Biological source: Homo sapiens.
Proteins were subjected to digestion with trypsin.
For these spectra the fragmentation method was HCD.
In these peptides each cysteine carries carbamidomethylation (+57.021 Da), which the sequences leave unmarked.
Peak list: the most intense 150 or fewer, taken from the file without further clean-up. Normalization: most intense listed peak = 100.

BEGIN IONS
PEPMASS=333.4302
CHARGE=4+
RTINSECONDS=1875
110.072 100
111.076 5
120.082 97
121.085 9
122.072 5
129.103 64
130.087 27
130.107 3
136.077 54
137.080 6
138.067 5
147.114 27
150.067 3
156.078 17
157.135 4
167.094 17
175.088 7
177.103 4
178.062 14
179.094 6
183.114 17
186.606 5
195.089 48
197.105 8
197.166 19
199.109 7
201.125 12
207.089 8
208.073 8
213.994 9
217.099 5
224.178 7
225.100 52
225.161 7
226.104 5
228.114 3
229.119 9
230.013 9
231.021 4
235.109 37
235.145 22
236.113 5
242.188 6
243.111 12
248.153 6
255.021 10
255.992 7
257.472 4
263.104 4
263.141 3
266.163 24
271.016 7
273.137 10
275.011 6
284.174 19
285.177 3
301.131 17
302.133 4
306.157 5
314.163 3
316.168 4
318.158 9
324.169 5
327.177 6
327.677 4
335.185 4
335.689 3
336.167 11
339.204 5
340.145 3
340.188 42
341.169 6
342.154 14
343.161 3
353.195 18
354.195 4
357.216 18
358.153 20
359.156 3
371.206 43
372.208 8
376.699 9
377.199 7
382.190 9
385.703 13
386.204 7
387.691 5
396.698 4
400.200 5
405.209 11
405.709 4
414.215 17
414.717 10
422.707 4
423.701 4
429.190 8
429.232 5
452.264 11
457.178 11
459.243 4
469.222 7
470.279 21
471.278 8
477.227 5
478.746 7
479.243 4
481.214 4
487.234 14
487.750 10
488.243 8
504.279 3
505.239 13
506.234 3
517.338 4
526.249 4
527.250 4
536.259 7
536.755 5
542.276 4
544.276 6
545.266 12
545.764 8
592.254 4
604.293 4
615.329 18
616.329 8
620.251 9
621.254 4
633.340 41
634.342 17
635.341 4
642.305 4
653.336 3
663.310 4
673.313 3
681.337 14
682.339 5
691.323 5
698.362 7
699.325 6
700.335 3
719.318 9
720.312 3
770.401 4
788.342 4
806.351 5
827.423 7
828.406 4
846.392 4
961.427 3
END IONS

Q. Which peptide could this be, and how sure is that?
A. KLDFGHYVSHK, secure, 99%

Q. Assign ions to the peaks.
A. 147.11 is y1 | 284.17 is y2 | 371.21 is y3 | 470.28 is y4 | 633.34 is y5 | 770.40 is y6 | 385.70 is y6++ | 257.47 is y6+++ | 827.42 is y7 | 414.22 is y7++ | 487.75 is y8++ | 545.27 is y9++ | 273.14 is y9++++ | 242.19 is b2 | 357.22 is b3 | 698.36 is b6 | 129.10 is y1-H2O | 130.09 is y1-NH3 | 266.16 is y2-H2O | 353.20 is y3-H2O | 177.10 is y3-H2O++ | 452.26 is y4-H2O | 615.33 is y5-H2O | 376.70 is y6-H2O++ | 405.21 is y7-H2O++ | 478.75 is y8-H2O++ | 536.26 is y9-H2O++ | 224.18 is b2-H2O | 225.16 is b2-NH3 | 339.20 is b3-H2O | 340.19 is b3-NH3 | 544.28 is b5-NH3 | 681.34 is b6-NH3 | 422.71 is b7-NH3++ | 167.09 is GH-CO internal | 195.09 is GH internal | 197.11 is SH-CO internal | 201.13 is LD-CO internal | 207.09 is SH-H2O internal | 225.10 is SH internal | 229.12 is LD internal | 235.11 is DF-CO internal | 235.15 is YV-CO internal | 263.10 is DF internal | 263.14 is YV internal | 301.13 is HY internal | 306.16 is VSH-H2O internal | 324.17 is VSH internal | 358.15 is GHY internal | 400.20 is HYV internal | 487.23 is HYVS internal | 110.07 is imm(H) | 120.08 is imm(F) | 136.08 is imm(Y) | 111.08 is imm(H) iso1 | 121.09 is imm(F) iso1 | 130.11 is y1-H2O iso1 | 137.08 is imm(Y) iso1 | 226.10 is SH internal iso1 | 236.11 is DF-CO internal iso1 | 285.18 is y2 iso1 | 302.13 is HY internal iso1 | 354.20 is y3-H2O iso1 | 359.16 is GHY internal iso1 | 372.21 is y3 iso1 | 377.20 is y6-H2O++ iso1 | 386.20 is y6++ iso1 | 405.71 is y7-H2O++ iso1 | 414.72 is y7++ iso1 | 471.28 is y4 iso1 | 479.24 is y8-H2O++ iso1 | 536.76 is y9-H2O++ iso1 | 545.76 is y9++ iso1 | 616.33 is y5-H2O iso1 | 634.34 is y5 iso1 | 635.34 is y5 iso2 | 682.34 is b6-NH3 iso1